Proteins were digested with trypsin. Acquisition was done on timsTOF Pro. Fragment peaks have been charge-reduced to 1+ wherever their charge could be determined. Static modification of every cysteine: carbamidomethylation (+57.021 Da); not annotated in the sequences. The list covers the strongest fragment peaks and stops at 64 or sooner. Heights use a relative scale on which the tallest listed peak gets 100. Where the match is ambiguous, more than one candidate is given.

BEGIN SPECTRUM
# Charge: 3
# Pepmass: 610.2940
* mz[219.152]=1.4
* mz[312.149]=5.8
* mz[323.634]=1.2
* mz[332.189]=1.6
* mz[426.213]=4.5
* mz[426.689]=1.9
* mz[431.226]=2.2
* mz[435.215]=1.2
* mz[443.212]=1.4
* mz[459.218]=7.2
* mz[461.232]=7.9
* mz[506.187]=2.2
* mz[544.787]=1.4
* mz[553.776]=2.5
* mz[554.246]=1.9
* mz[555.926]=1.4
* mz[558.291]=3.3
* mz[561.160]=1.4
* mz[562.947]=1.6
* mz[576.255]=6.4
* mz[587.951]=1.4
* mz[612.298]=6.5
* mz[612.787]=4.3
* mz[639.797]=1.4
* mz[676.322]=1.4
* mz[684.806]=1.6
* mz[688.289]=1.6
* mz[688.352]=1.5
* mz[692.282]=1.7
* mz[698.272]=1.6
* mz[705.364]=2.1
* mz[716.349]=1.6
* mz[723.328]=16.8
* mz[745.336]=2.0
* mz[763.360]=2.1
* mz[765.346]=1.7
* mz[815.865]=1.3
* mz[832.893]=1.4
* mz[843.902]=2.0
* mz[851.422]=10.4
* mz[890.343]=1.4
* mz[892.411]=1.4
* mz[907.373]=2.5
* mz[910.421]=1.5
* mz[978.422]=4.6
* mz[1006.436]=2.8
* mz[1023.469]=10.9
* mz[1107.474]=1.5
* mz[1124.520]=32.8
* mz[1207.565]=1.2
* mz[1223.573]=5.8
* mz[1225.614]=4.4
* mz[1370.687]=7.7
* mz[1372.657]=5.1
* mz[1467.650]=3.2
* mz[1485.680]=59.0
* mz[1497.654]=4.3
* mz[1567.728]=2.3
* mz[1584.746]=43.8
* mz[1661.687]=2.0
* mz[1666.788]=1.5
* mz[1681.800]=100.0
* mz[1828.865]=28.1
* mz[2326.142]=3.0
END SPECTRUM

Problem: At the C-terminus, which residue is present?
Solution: Residue: lysine (K).

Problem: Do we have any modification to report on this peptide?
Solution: Nope.

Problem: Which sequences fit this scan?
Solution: FPVDFVTGDKFDENAK [99%]

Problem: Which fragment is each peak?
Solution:
y3: 332.189
y7++: 426.213
a4: 431.226
b4: 459.218
y4: 461.232
FDEN internal: 506.187
b10++: 553.776
y10-NH3++: 554.246
PVDFV internal: 558.291
y5: 576.255
y11++: 612.298
b12-NH3++: 676.322
b6: 705.364
y6: 723.328
b15-H2O++: 832.893
y7: 851.422
y9-NH3: 1006.436
y9: 1023.469
y10-NH3: 1107.474
y10: 1124.520
y11: 1223.573
y13-H2O: 1467.650
y13: 1485.680
y14-NH3: 1567.728
y14: 1584.746
y15: 1681.800
parent: 1828.865

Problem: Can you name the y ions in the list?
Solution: y3, y4, y5, y6, y7, y9, y10, y11, y13, y14 and y15.

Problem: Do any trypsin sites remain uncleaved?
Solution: Number missed: 1, directly after K10.

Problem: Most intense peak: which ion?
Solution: At m/z 1681.800: y15, corresponding to the last 15 residues (PVDFVTGDKFDENAK), charge 1+.

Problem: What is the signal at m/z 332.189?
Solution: What appears at m/z 332.189 is y3, namely the last 3 residues (NAK), charge 1+.